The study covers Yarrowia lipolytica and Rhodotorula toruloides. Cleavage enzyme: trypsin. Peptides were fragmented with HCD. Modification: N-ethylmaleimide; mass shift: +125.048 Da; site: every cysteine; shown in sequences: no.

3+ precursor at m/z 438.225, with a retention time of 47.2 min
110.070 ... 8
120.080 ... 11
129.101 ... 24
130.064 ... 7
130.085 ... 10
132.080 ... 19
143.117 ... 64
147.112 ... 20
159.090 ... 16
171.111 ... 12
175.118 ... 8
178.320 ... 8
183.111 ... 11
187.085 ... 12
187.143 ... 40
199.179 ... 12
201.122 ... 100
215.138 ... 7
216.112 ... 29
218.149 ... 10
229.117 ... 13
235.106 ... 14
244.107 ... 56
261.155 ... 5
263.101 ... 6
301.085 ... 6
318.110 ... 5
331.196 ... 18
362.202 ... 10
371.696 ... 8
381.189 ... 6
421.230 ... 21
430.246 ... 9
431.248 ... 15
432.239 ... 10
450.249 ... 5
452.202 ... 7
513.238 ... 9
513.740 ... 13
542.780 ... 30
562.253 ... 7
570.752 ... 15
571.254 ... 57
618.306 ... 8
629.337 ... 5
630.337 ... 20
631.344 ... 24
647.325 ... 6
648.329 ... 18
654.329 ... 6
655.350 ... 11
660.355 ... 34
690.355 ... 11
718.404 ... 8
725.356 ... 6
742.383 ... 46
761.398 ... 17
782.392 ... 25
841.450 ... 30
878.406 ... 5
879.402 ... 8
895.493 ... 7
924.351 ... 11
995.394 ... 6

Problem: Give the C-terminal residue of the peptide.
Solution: K, that is, lysine.

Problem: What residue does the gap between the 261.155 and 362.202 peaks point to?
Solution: The interval measures 101.047 and matches threonine (T), residue mass 101.048.

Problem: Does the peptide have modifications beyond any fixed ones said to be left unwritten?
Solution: No modification to report.

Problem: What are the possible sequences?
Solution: DLGWVSGHVTNK - secure

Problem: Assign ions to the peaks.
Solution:
- 110.070: immonium H
- 129.101: y1-H2O
- 130.085: y1-NH3
- 147.112: y1
- 159.090: immonium W
- 201.122: a2
- 229.117: b2
- 261.155: y2
- 362.202: y3
- 371.696: y7^2
- 381.189: internal-VSGH
- 421.230: y8^2
- 542.780: y10^2
- 655.350: y6
- 725.356: y7-NH3
- 742.383: y7
- 841.450: y8